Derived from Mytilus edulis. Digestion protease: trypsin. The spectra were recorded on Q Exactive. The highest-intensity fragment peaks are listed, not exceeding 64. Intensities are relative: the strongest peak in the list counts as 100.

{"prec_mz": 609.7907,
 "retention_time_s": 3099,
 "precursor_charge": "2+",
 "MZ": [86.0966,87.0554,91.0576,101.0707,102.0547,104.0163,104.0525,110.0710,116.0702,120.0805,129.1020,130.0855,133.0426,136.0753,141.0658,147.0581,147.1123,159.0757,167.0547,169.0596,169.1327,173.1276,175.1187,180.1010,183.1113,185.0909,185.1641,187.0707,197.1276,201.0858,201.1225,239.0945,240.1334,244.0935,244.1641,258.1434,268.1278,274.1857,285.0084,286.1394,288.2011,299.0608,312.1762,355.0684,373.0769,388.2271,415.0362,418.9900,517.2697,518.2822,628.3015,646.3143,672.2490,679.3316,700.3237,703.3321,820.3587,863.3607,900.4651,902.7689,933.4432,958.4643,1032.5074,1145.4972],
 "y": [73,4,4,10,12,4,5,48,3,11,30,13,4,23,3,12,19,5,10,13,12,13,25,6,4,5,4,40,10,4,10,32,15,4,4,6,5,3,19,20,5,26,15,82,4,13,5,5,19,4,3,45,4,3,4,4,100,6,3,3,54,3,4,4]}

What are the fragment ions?
y1 +R (175.1187), y2 +V (274.1857), y3 +N (388.2271), y4 +E (517.2697), y5 +E (646.3143), y6 +C(+71.04) (820.3587), y7 +L (933.4432), y8 +V (1032.5074), b2 +EG (187.0707), b3 +V (286.1394), y5-H2O (628.3015), b2-H2O (169.0596), b3-H2O (268.1278), a1 (102.0547), a2 (159.0757), a3 (258.1434), int EN (244.0935), Imm-L/I (86.0966), Imm-N (87.0554)

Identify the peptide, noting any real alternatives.
EGVLC(+71.04)EENVR [highly likely, 90%]

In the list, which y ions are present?
y1, y2, y3, y4, y5, y6, y7 and y8.

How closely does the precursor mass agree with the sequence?
theoretical_mz=609.7928; error=-3.4 ppm.

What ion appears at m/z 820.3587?
m/z: 820.3587 | Ion: y6 | Description: the last 6 residues (CEENVR), charge 1+

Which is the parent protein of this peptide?
EEF2 (MEDL_37156, A0A8S3SSX2), residues 388 to 397 (shared; other genes: 1).